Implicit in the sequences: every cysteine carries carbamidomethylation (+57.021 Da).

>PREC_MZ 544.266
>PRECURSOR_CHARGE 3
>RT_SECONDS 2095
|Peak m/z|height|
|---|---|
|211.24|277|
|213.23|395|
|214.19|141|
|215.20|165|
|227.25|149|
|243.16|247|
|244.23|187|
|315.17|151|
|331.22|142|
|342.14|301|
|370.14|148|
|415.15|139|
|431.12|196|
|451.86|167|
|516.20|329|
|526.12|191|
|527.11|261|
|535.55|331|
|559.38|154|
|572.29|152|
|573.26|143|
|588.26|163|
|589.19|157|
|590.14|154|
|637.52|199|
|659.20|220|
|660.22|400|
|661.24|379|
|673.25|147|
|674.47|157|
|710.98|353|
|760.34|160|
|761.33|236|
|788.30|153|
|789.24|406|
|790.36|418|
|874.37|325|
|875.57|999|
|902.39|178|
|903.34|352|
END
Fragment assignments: 215.20 = a2; 243.16 = b2; 588.26 = y10++; 760.34 = y13++
Rank 1: [-17.0265]-QMRGMGVDEALRER (toss-up, 60%) / something unlisted (toss-up, 40%)
Precursor neutral mass: 1629.776 Da

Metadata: Species of origin: Bacillus subtilis subsp. subtilis NCIB 3610 = ATCC 6051 = DSM 10. Experimental condition: strain: NCIB 3610; material: pellicle biofilm cells; time: 28 h. Proteins were digested with trypsin. Ion dissociation was performed by HCD. The fragment scans are low resolution (about ±0.5 m/z).